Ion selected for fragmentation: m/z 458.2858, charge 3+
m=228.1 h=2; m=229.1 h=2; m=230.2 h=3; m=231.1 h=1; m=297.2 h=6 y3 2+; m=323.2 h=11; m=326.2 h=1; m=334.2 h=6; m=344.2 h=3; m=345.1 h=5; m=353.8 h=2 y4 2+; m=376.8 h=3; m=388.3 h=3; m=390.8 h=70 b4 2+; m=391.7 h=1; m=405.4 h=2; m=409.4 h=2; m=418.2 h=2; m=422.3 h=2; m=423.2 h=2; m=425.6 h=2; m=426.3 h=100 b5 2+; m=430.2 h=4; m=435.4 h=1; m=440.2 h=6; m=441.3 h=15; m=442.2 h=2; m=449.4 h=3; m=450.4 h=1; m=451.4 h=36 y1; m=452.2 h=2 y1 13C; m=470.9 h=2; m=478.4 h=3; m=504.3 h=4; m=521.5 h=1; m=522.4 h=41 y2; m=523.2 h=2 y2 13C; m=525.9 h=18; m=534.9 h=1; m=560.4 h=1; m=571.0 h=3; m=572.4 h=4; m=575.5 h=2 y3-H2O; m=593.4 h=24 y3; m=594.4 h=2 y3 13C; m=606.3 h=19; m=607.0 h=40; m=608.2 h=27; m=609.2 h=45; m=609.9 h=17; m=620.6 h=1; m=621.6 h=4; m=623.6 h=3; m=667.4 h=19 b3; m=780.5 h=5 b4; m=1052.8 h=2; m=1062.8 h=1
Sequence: (tmtpro)-AQYLAAK(tmtpro) (0.99)
PTMs: a TMTpro tag on the N-terminus and a TMTpro tag on K7
Elemental formula: C51[13C]14H107N11[15N]4O16
Precursor mass error: -1.1 ppm
Share of listed intensity explained: 52%
Bond coverage: 4 of 6
Source protein: CCR4-NOT transcription complex subunit 3 (CNOT3, O75175)
Measured neutral mass: 1371.836 Da
Residues whose order the peaks leave open: A1-Y3

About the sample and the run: In terms of species, the sample is from Homo sapiens. Protein digestion was performed with trypsin. The spectra come from Orbitrap Eclipse, and fragmentation was by CID. Low-resolution MS/MS; allow 0.5 m/z on fragment masses.